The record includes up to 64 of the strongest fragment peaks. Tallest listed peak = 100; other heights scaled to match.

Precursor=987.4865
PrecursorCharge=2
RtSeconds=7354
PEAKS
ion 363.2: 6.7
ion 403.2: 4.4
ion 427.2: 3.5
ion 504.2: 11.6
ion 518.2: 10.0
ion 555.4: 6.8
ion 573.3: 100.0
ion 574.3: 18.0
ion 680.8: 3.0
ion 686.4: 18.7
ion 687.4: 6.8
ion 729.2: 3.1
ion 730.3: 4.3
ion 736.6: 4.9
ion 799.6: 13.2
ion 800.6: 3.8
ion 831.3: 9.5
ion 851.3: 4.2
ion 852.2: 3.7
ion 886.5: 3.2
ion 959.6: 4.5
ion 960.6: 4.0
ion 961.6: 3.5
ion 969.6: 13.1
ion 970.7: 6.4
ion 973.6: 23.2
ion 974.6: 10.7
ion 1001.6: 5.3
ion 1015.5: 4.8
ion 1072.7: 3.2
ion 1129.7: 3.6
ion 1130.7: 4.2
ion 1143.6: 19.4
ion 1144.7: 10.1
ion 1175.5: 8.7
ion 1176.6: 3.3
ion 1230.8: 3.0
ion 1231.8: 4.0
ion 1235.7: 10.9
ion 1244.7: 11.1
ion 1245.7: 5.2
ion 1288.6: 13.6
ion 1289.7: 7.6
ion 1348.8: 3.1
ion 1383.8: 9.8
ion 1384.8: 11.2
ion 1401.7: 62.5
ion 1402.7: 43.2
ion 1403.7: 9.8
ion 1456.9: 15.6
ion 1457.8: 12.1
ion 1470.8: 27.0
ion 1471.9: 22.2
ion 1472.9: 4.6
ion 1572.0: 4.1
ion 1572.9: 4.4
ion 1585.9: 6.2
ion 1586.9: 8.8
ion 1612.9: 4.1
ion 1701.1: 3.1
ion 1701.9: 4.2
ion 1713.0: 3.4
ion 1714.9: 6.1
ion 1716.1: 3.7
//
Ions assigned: 363.2: y3, 573.3: y5, 686.4: y6, 799.6: y7, 973.6: y8, 1143.6: y10, 1244.7: y11, 1470.8: y13, 1585.9: y14, 1714.9: y15, 504.2: b4, 730.3: b6, 831.3: b7, 1001.6: b9, 1175.5: b10, 1288.6: b11, 1401.7: b12, 555.4: y5-H2O, 574.3: y5 iso1, 800.6: y7 iso1, 974.6: y8 iso1, 1144.7: y10 iso1, 1176.6: b10 iso1, 1245.7: y11 iso1, 1289.7: b11 iso1, 1402.7: b12 iso1, 1471.9: y13 iso1, 1716.1: y15 iso1
Ranking:
#1 C(cam)VEDPETGLC(pam)LLPLTDK (confidence 75%)
Precursor neutral mass: 1972.958 Da

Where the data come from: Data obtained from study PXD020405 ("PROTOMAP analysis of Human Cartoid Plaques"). The biological source of the sample is Homo sapiens. Recorded for this sample: material: carotid atherosclerotic plaque tissue; clinical group: carotid atherosclerosis; method: SDS-PAGE in-gel tryptic digest, label-free LC-MS/MS; fraction: gel band 1. Proteins were subjected to digestion with trypsin. Fragmented using CID. Fragment tolerance: 0.5 m/z.